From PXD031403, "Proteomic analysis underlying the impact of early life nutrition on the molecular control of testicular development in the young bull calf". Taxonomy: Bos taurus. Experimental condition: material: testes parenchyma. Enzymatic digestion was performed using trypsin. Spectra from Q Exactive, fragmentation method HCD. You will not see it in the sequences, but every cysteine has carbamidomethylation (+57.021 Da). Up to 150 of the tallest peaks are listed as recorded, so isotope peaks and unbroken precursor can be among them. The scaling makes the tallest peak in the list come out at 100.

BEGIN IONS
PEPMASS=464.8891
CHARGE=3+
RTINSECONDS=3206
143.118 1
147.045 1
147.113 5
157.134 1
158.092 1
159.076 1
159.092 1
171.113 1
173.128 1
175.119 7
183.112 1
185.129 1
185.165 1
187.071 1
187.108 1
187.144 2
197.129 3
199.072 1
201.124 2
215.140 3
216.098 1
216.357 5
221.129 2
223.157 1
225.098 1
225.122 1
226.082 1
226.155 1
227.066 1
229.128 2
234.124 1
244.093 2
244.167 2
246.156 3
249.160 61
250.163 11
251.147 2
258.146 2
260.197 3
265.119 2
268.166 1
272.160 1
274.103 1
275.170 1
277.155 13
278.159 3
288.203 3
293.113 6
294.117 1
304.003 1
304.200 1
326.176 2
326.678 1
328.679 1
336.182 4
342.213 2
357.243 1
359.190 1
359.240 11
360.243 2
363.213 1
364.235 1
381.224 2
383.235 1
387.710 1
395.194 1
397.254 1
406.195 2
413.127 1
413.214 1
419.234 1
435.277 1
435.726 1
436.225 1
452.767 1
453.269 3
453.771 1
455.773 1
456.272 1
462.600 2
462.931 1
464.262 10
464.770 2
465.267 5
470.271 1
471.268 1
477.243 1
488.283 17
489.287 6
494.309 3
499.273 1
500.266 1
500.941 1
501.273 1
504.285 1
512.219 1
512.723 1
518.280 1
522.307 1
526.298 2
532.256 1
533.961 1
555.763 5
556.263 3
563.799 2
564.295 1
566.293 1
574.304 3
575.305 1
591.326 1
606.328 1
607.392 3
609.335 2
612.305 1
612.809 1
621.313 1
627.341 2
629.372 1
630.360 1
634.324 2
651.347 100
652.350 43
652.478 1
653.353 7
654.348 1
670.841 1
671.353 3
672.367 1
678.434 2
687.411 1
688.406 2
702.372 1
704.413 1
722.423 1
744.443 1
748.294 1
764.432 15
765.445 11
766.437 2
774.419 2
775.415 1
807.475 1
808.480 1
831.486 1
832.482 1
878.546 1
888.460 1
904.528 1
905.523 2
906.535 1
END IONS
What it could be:
1. NENFNFTEHLK 0.90
Modifications: none; Elemental formula: C62H89N17O20; Error: -1.1 ppm; Matched intensity: 5%; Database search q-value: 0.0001; Protein match: Haptoglobin (HP, Q2TBU0); Position in protein: 282-292; Neutral mass: 1391.645 Da; Residues the ladder does not order: N1-E2, N3-F4
Marked peaks: 147.11 (y1); 260.20 (y2); 397.25 (y3); 526.30 (y4); 627.34 (y5); 774.42 (y6); 387.71 (y6^2); 888.46 (y7); 244.09 (b2); 609.34 (y5-H2O); 435.73 (y7-H2O^2); 226.08 (b2-H2O); 227.07 (b2-NH3); 216.10 (a2); 436.23 (y7-H2O^2+i)
Probably mixed in: YLYEIAR [z=2] - 175.12 (y1); 246.16 (y2); 277.16 (b2); 359.24 (y3); 488.28 (y4); 651.35 (y5); 764.43 (y6)